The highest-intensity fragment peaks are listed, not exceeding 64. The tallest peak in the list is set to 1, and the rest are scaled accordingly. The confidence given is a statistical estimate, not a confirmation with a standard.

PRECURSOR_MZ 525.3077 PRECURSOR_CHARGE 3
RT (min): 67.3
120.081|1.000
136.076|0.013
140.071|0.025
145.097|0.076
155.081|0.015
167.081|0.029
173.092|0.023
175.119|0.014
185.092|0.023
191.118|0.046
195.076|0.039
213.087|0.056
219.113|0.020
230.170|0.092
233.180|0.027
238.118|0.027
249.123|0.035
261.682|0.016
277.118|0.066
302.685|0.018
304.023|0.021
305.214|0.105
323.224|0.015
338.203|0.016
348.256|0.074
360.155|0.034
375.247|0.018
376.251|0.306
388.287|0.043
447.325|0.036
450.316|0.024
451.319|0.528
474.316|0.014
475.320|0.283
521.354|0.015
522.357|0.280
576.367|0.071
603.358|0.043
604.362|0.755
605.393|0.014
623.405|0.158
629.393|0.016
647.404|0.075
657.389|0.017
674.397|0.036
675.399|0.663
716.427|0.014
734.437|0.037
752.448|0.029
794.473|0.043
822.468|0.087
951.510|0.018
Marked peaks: y1 +K(tmtpro) at 451.319, y2 +A at 522.357, y2^2 at 261.682, y3 +T at 623.405, y4 +E at 752.448, b1 +(tmtpro)-A at 376.251, b2 +V at 475.320, b3 +E at 604.362, b4 +A at 675.399, b5 +F at 822.468, b6 +E at 951.510, y3-H2O at 605.393, y4-H2O at 734.437, b4-H2O at 657.389, a1 at 348.256, a2 at 447.325, a3 at 576.367, a4 at 647.404, a5 at 794.473, internal TA-CO at 145.097, internal TA-H2O at 155.081, internal TA at 173.092, internal AF-CO at 191.118, internal AF at 219.113, internal FE-CO at 249.123, internal FE at 277.118, imm(F) at 120.081, intact tag at 305.214
ID: (tmtpro)-AVEAFETAK(tmtpro), 99%
Molecular formula: C59[13C]14H118N12[15N]4O21; Precursor mass error: +0.3 ppm; Bonds covered: 8 of 8

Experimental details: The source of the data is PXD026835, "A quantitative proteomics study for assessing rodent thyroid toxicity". The sample under study is from Rattus norvegicus. Proteins were subjected to digestion with trypsin. Fragmentation by HCD; spectra measured on Q Exactive HF.